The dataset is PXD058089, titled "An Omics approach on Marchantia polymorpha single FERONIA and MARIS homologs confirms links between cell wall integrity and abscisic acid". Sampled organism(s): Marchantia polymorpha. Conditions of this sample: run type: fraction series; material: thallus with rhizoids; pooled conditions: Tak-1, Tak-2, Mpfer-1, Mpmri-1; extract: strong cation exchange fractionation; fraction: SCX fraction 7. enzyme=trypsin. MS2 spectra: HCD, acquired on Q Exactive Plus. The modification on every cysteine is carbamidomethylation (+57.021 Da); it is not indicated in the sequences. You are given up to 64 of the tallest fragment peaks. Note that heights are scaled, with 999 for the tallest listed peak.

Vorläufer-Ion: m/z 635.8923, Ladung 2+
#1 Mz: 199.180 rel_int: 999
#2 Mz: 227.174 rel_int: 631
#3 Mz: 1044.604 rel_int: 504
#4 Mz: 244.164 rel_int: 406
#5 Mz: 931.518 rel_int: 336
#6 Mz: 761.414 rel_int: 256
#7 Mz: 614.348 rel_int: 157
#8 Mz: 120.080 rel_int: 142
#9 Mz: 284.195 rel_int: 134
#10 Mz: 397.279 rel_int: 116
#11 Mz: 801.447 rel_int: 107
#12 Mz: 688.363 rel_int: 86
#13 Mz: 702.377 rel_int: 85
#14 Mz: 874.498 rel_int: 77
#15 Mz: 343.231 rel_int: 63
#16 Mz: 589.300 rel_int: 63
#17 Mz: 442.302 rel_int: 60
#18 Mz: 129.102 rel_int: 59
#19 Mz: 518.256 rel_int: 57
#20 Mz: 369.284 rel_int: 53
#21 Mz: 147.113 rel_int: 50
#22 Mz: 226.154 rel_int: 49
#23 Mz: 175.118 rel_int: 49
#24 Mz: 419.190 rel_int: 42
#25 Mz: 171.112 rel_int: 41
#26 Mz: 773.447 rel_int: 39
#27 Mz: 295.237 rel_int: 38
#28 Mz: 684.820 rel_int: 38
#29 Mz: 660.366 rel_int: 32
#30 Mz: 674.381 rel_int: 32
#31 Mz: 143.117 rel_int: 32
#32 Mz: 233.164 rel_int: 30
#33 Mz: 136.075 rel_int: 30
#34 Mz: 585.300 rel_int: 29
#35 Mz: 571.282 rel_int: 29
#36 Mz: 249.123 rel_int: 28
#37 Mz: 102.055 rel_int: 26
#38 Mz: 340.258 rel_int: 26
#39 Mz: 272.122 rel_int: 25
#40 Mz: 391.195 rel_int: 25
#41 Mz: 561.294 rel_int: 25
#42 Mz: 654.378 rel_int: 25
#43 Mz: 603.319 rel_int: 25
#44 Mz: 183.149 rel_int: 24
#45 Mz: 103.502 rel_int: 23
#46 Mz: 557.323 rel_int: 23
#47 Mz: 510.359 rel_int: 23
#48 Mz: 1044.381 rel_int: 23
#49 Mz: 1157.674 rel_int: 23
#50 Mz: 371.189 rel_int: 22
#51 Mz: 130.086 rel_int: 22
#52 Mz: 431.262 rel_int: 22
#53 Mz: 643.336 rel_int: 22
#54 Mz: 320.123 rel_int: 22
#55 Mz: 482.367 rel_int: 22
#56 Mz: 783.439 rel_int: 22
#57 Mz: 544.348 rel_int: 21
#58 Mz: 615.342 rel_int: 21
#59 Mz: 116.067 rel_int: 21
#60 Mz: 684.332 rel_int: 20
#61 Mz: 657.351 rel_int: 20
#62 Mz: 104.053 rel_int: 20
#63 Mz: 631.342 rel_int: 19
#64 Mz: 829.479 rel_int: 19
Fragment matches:
m/z 147.113: y_1 +K
m/z 244.164: y_2 +P
m/z 343.231: y_3 +V
m/z 442.302: y_4 +V
m/z 557.323: y_5 +D
m/z 614.348: y_6 +G
m/z 761.414: y_7 +F
m/z 874.498: y_8 +L
m/z 931.518: y_9 +G
m/z 1044.604: y_10 +L
m/z 1157.674: y_11 +I
m/z 227.174: b_2 +II
m/z 340.258: b_3 +L
m/z 397.279: b_4 +G
m/z 510.359: b_5 +L
m/z 829.479: b_8 +FGD
m/z 129.102: y_1-H2O
m/z 130.086: y_1-NH3
m/z 226.154: y_2-H2O
m/z 199.180: a_2
m/z 369.284: a_4
m/z 482.367: a_5
m/z 143.117: int LG-CO
m/z 171.112: int LG
m/z 272.122: int GDV
m/z 284.195: int ILG
m/z 320.123: int FGD
m/z 371.189: int GDVV
m/z 419.190: int FGDV
m/z 431.262: int LGLF
m/z 120.080: immonium F
Candidate: IILGLFGDVVPK [high, 99%]
Calculated monoisotopic mass: 1269.7697 Da
Precursor error: +0.3 ppm
Share of listed intensity explained: 79%
Cleavages seen: 11 of 11
Neutral mass: 1269.770 Da
Order not fixed by the main ion series: none